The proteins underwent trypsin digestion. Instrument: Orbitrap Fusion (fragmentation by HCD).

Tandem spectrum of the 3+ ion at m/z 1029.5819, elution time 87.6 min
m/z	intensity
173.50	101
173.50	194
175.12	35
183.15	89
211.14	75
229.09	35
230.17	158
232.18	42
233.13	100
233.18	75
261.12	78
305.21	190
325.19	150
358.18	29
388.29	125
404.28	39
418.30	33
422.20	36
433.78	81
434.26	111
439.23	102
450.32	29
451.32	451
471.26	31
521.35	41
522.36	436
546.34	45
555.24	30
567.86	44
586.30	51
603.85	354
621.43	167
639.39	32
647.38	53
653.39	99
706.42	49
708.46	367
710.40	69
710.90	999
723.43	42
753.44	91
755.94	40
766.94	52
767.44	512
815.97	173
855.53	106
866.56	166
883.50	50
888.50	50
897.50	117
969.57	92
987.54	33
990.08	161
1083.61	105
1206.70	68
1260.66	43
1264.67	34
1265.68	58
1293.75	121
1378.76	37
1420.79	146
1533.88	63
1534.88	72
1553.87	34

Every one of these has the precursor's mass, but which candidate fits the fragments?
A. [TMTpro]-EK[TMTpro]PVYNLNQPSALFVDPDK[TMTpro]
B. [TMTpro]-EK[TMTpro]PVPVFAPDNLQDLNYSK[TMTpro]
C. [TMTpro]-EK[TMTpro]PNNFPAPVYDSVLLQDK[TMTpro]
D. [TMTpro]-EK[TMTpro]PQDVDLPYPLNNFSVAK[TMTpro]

Selected: D, [TMTpro]-EK[TMTpro]PQDVDLPYPLNNFSVAK[TMTpro]. Matching the b and y ions to the spectrum gives 4 for A, 4 for B, 4 for C and 23 for D.

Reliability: confident, 99%
Fragment ions: 451.32 (y1), 522.36 (y2), 621.43 (y3), 708.46 (y4), 855.53 (y5), 969.57 (y6), 1083.61 (y7), 1293.75 (y9), 647.38 (y9²⁺), 1553.87 (y11), 434.26 (b1), 866.56 (b2), 433.78 (b2²⁺), 546.34 (b4²⁺), 1206.70 (b5), 603.85 (b5²⁺), 653.39 (b6²⁺), 1420.79 (b7), 710.90 (b7²⁺), 1533.88 (b8), 767.44 (b8²⁺), 815.97 (b9²⁺), 897.50 (b10²⁺), 888.50 (b10-H2O²⁺), 183.15 (int LP-CO), 211.14 (int LP), 229.09 (int NN), 233.13 (int PY-CO), 261.12 (int PY), 325.19 (int PLN), 358.18 (int PYP), 439.23 (int PLNN), 471.26 (int LPYP), 555.24 (int PQDVD), 586.30 (int PLNNF), 305.21 (cleaved tag), 1534.88 (b8 isotope)